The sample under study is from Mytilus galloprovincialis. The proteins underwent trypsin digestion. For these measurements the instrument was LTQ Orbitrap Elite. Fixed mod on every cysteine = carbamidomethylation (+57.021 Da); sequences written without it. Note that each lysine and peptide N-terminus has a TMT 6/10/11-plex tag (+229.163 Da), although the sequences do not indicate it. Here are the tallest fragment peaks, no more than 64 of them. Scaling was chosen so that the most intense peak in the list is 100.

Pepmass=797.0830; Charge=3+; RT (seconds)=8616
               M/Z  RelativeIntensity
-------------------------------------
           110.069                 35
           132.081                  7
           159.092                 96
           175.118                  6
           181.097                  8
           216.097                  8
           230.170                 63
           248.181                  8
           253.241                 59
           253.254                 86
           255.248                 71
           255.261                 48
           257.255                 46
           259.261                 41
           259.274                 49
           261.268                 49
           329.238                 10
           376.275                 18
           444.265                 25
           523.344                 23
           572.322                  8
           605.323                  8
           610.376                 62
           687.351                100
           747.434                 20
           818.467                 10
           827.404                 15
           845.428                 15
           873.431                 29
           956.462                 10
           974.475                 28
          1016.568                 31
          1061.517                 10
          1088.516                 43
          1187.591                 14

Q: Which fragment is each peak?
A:
* 376.275 = y1+ +K
* 523.344 = y2+ +F
* 610.376 = y3+ +S
* 747.434 = y4+ +H
* 818.467 = y5+ +A
* 1016.568 = y7+ +PT
* 329.238 = b1+ +V
* 444.265 = b2+ +D
* 572.322 = b3+ +Q
* 687.351 = b4+ +D
* 873.431 = b5+ +W
* 974.475 = b6+ +T
* 1088.516 = b7+ +N
* 1187.591 = b8+ +V
* 956.462 = b6-H2O+
* 216.097 = int. TN
* 110.069 = Imm-H
* 159.092 = Imm-W
* 230.170 = intact tag

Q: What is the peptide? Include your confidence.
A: VDQDWTNVWPTAHSFK
Match confidence: secure, 99%
Other contenders: -

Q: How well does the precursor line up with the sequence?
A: Calculated m/z 797.0829 implies an error of +0.1 ppm.

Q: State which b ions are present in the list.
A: b1, b2, b3, b4, b5, b6, b7 and b8.